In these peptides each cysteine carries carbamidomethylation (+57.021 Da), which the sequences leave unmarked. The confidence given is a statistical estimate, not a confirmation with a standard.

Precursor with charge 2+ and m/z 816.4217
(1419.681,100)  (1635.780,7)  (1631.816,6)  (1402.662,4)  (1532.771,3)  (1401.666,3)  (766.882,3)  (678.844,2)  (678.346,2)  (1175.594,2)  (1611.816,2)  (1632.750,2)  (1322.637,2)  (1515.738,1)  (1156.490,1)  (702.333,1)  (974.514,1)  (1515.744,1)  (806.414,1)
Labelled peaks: y10 (974.514) | y12 +NS (1175.594) | y13 +M(ox) (1322.637) | y14 +P (1419.681) | y15 +L (1532.771) | y15++ (766.882) | y14-H2O (1401.666) | y14-NH3 (1402.662) | y15-NH3 (1515.738)
Call: VLPM(ox)NSGAEAVETAVK, 90%
PTMs: oxidation on M4
Chemical formula: C69H118N18O25S
Calculated monoisotopic mass: 1630.8236 Da
Mass error: +3.2 ppm
Bonds covered: 5 of 15
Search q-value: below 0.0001

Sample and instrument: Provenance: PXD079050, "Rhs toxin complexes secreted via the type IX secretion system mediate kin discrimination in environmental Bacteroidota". The sample is from Chryseobacterium nematophagum. Recorded for this sample: material: culture supernatant (secreted proteins); genotype: wild type; time: overnight culture; extract: TCA precipitation. Proteins were digested with trypsin. Spectra from timsTOF HT.